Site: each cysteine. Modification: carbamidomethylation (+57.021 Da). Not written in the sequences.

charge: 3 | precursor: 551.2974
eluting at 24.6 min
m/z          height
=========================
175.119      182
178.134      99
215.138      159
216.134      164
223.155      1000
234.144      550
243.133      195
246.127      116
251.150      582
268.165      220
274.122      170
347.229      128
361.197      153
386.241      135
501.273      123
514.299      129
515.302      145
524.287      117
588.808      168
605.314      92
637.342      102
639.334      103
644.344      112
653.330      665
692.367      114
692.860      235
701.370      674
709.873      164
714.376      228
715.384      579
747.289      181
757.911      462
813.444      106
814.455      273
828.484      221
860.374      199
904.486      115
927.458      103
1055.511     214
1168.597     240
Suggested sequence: HIQLAVRNDEELSK, probability 99%
PTMs: none; Formula: C70H118N22O24; Calculated monoisotopic mass: 1650.8689 Da; Precursor error: +0.9 ppm; Bond coverage: 7 of 13; Order not fixed by the main ion series: L4-D9, S13-K14
Peaks accounted for:
| m/z | ion |
|---|---|
| 223.155 | a2 |
| 701.370 | y12++ |
| 653.330 | b11++ |
| 251.150 | b2 |
| 234.144 | y2 |
| 757.911 | y13++ |
| 692.860 | y12-NH3++ |
| 243.133 | int EL |
| 588.808 | b10++ |
| 216.134 | y2-H2O |
| 709.873 | b12++ |
| 215.138 | int EL-CO |
| 361.197 | b3-H2O |
| 347.229 | y3 |
| 524.287 | b9++ |
| 692.367 | y12-H2O++ |
| 637.342 | y11++ |
| 605.314 | y5 |

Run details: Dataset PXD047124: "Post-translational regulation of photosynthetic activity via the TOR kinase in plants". Species sampled: Nicotiana benthamiana. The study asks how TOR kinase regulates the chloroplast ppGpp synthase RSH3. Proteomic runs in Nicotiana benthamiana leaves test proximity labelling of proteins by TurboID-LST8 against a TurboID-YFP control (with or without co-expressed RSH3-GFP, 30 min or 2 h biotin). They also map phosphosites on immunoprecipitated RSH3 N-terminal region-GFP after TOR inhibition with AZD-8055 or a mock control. Sample details: material: leaf; treatment: AZD-8055 (TOR inhibitor); dose: 10 µM. Peptides were produced with trypsin as the protease. Measured on Q Exactive (HCD).